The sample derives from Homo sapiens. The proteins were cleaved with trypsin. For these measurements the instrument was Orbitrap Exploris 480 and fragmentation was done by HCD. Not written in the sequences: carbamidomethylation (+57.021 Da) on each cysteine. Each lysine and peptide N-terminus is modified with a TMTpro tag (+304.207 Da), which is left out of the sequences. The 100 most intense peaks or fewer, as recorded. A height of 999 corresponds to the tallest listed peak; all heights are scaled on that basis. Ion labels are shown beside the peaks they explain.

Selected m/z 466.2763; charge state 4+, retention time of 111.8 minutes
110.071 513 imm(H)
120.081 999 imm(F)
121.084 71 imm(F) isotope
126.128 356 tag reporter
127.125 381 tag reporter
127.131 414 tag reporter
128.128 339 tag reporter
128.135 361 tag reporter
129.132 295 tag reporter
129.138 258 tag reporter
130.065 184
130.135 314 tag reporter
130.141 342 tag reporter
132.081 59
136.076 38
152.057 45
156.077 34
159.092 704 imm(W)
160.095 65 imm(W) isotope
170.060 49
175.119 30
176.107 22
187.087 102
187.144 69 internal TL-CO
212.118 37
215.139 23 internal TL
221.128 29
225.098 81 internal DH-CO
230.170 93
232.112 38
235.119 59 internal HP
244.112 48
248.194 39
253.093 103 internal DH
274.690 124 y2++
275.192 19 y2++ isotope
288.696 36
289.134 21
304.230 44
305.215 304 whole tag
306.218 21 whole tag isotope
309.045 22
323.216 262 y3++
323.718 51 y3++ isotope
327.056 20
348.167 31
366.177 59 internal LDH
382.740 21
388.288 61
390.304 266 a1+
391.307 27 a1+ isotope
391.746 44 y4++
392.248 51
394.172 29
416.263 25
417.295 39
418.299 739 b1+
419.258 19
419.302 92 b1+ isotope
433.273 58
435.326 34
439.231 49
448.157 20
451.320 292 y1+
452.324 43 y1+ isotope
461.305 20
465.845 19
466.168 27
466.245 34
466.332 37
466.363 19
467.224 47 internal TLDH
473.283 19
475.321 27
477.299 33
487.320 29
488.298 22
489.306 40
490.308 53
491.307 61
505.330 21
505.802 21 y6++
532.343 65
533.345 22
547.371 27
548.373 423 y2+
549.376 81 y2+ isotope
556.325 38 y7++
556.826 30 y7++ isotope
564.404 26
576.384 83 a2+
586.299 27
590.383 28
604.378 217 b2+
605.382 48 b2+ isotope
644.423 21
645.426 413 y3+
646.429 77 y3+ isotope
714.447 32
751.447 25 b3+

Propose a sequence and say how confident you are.
LWFTLDHPPK (very high, 99%)

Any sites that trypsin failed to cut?
Zero.

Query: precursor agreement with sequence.
The theoretical m/z is 466.2760, which gives an error of +0.7 ppm.

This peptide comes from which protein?
NADH-cytochrome b5 reductase 1 (CYB5R1, Q9UHQ9), residues 239 to 248.

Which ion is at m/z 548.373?
What appears at m/z 548.373 is y2+, namely the last 2 residues (PK), charge 1+.